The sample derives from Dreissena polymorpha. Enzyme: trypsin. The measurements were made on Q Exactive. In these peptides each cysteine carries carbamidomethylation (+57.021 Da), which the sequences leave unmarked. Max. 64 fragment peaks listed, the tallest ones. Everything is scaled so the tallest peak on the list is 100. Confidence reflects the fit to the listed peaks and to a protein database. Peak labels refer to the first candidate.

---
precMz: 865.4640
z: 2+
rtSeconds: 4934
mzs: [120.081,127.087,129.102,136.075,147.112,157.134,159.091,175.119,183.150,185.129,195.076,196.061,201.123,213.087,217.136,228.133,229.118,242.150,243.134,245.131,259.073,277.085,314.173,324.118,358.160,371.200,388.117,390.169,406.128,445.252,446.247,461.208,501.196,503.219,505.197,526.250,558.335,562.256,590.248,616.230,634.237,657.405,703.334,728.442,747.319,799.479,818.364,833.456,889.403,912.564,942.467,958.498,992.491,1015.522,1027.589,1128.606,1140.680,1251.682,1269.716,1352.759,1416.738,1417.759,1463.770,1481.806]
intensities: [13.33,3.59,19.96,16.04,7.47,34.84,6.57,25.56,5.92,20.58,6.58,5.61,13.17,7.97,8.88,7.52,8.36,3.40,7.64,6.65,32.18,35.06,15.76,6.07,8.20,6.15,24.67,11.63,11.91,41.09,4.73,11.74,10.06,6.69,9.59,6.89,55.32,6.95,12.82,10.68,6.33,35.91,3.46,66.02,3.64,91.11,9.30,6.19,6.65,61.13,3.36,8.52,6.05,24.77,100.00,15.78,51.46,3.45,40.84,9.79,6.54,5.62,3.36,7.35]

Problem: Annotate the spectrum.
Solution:
  157.134 a(2)
  175.119 y(1)
  185.129 b(2)
  201.123 LD-CO internal
  229.118 LD internal
  242.150 AAV internal
  243.134 IE internal
  259.073 EM(+15.99)-H2O internal
  277.085 EM(+15.99) internal
  314.173 b(3)
  358.160 ELD internal
  371.200 y(3)-NH3
  388.117 EM(+15.99)E-H2O internal
  390.169 IEM(+15.99) internal
  406.128 EM(+15.99)E internal
  445.252 y(4)
  461.208 b(4)
  505.197 M(+15.99)ELD internal
  526.250 b(5)-CH4SO
  558.335 y(5)
  562.256 a(5)
  590.248 b(5)
  657.405 y(6)
  703.334 b(6)
  728.442 y(7)
  799.479 y(8)
  818.364 b(7)
  912.564 y(9)
  1027.589 y(10)
  1140.680 y(11)
  1269.716 y(12)
  1352.759 y(13)-CH4SO
  1481.806 y(14)-CH4SO

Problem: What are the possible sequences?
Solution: AIEM(+15.99)ELDLAAVLGNVR - near certain, 99%

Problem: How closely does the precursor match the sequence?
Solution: Compared with the calculated m/z (865.4613), the error amounts to +3.1 ppm.